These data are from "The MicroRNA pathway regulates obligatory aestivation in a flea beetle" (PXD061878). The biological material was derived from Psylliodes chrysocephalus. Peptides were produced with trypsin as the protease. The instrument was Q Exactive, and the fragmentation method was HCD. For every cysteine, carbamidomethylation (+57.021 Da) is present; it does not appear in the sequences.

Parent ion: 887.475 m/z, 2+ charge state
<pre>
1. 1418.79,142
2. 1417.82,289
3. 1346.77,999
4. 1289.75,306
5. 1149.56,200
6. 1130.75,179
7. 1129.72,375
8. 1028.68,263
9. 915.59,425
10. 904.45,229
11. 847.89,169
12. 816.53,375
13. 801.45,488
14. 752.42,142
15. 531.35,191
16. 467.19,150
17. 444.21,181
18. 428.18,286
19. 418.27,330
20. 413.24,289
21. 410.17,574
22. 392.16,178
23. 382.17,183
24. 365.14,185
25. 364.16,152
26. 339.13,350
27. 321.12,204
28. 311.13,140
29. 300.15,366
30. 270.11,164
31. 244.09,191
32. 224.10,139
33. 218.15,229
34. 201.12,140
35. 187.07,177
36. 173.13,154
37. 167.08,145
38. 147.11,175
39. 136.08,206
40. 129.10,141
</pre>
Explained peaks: 147.11 -> y(1), 218.15 -> y(2), 418.27 -> y(4), 531.35 -> y(5), 816.53 -> y(8), 915.59 -> y(9), 1028.68 -> y(10), 1129.72 -> y(11), 1289.75 -> y(12), 1346.77 -> y(13), 1417.82 -> y(14), 801.45 -> y(16) 2+, 270.11 -> b(3), 428.18 -> b(5), 129.10 -> y(1)-H2O, 201.12 -> y(2)-NH3, 339.13 -> b(4)-H2O, 410.17 -> b(5)-H2O, 467.19 -> b(6)-H2O
Rank 1: DGPSAGCTIVTALLSLAK 0.99
Intensity explained: 61%
From protein: Lon protease homolog (PSYICH_LOCUS650, A0A9P0G7C0)
Protein positions: 578-595
Species: Psylliodes chrysocephalus
Measured neutral mass: 1772.935 Da